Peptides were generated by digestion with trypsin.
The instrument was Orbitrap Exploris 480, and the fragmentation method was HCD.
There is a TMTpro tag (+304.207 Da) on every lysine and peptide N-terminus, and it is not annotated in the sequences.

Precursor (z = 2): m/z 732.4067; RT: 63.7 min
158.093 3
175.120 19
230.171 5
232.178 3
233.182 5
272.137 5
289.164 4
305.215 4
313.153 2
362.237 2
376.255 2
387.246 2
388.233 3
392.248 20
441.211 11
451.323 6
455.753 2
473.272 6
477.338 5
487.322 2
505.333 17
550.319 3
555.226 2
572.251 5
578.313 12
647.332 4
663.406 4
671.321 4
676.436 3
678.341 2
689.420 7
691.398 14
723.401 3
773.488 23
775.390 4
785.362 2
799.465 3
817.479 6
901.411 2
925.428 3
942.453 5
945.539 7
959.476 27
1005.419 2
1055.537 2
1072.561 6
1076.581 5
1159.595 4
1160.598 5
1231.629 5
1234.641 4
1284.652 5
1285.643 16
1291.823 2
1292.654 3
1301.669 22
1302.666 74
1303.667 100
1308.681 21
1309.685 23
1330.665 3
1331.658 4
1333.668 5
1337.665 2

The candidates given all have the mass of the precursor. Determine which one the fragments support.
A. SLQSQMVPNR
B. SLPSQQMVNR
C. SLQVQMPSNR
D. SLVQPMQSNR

SLPSQQMVNR, choice B.

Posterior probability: 99%
Fragment ions: 175.120: y1 +R; 289.164: y2 +N; 388.233: y3 +V; 647.332: y5 +QM; 775.390: y6 +Q; 959.476: y8 +PS; 1072.561: y9 +L; 392.248: b1 +S; 505.333: b2 +L; 689.420: b4 +PS; 817.479: b5 +Q; 945.539: b6 +Q; 1076.581: b7 +M; 158.093: y1-NH3; 272.137: y2-NH3; 942.453: y8-NH3; 1055.537: y9-NH3; 487.322: b2-H2O; 799.465: b5-H2O; 477.338: a2; 723.401: precursor-H2O 2+; 313.153: internal-PSQ; 441.211: internal-PSQQ; 572.251: internal-PSQQM; 671.321: internal-PSQQMV; 305.215: whole tag